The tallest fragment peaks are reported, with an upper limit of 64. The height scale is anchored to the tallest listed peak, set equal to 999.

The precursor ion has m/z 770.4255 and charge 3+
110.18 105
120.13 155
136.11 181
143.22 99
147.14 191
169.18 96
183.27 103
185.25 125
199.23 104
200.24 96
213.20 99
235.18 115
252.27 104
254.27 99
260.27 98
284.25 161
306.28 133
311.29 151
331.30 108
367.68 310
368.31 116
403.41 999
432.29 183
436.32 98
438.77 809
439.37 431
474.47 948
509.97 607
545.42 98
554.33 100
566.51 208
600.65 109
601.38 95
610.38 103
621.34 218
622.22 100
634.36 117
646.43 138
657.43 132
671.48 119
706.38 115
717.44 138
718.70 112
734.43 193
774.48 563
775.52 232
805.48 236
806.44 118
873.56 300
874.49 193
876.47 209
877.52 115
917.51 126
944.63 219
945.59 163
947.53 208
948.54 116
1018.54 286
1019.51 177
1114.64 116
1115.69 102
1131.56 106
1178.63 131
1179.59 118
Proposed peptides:
#1 HNIANALAAAALSM(+15.99)AVGATLTAIK 99%
PTMs: oxidation on M14 | Elemental formula: C100H173N29O31S | Monoisotopic mass: 2308.2573 Da | Mass error: -1.1 ppm | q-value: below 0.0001 | Observed mass: 2308.255 Da | Order taken from the database: H1-N2, N5-A6, S13-M14
Fragment annotation:
y1+: 147.14
y2+: 260.27
y3+: 331.30
y4+: 432.29
y5+: 545.42
y6+: 646.43
y7+: 717.44
y8+: 774.48
y9+: 873.56
y10+: 944.63
y12+: 1178.63
b2+: 252.27
b3++: 183.27
b4+: 436.32
b6+: 621.34
b6++: 311.29
b7+: 734.43
b7++: 367.68
b8+: 805.48
b8++: 403.41
b9+: 876.47
b9++: 438.77
b10+: 947.53
b10++: 474.47
b11+: 1018.54
b11++: 509.97
b12+: 1131.56
b12++: 566.51
a7+: 706.38
imm. H: 110.18
b6+ M+1: 622.22
y8+ M+1: 775.52
b8+ M+1: 806.44
y9+ M+1: 874.49
b9+ M+1: 877.52
y10+ M+1: 945.59
b10+ M+1: 948.54
b11+ M+1: 1019.51
y12+ M+1: 1179.59

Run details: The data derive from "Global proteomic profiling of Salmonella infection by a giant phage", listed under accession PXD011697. Recorded for this sample: organism: Salmonella enterica serovar Typhimurium; material: cells; medium: M9CA medium with glucose. Digestion protease: trypsin. Acquisition instrument: Orbitrap Fusion Lumos. Fragment tolerance: 0.5 m/z.